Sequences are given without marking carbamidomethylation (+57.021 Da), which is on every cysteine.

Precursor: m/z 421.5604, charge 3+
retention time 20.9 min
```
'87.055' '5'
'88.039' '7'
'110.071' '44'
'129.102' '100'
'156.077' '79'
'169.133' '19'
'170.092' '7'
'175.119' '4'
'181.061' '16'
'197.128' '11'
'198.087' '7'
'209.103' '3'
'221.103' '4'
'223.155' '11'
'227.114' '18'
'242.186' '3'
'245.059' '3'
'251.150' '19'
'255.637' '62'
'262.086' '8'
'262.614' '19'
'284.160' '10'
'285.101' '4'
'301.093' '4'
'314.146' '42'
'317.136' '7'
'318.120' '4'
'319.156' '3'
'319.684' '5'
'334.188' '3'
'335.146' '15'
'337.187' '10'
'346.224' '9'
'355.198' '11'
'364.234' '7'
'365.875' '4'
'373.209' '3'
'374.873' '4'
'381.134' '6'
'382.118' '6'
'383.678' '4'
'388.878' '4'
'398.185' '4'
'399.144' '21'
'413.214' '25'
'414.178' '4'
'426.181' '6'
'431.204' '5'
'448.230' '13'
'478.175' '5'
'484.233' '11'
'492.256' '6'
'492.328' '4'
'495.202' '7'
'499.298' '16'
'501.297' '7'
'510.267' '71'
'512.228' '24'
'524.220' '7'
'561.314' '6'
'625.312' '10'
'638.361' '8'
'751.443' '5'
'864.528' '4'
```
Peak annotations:
m/z 156.077: y1+ +H
m/z 227.114: y2+ +A
m/z 314.146: y3+ +S
m/z 413.214: y4+ +V
m/z 510.267: y5+ +P
m/z 255.637: y5++
m/z 638.361: y6+ +K
m/z 319.684: y6++
m/z 751.443: y7+ +L
m/z 864.528: y8+ +L
m/z 501.297: y9++ +H
m/z 262.086: b2+ +NM(ox)
m/z 399.144: b3+ +H
m/z 512.228: b4+ +L
m/z 625.312: b5+ +L
m/z 209.103: y2-H2O+
m/z 492.256: y5-H2O+
m/z 198.087: b2-CH4SO+
m/z 245.059: b2-NH3+
m/z 335.146: b3-CH4SO+
m/z 381.134: b3-H2O+
m/z 382.118: b3-NH3+
m/z 448.230: b4-CH4SO+
m/z 495.202: b4-NH3+
m/z 561.314: b5-CH4SO+
m/z 87.055: a1+
m/z 484.233: a4+
m/z 169.133: int PV-CO
m/z 197.128: int PV
m/z 223.155: int HL-CO
m/z 242.186: int LK
m/z 251.150: int HL
m/z 284.160: int PVS
m/z 285.101: int M(ox)H
m/z 355.198: int PVSA
m/z 364.234: int HLL
m/z 398.185: int M(ox)HL
m/z 492.328: int HLLK
m/z 110.071: H immonium
Candidates, best first: {"NM(ox)HLLKPVSAH": "99%"}
Modifications: oxidation on M2; Matched intensity: 71%; Bond coverage: 9 of 10; Specificity: one end was not made by the enzyme; Stretches of unproven order: N1-M2

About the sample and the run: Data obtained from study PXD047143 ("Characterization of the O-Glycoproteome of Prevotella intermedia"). Taxonomy: Prevotella intermedia ATCC 25611 = DSM 20706. The digestion used trypsin. Instrument | Orbitrap Fusion Lumos.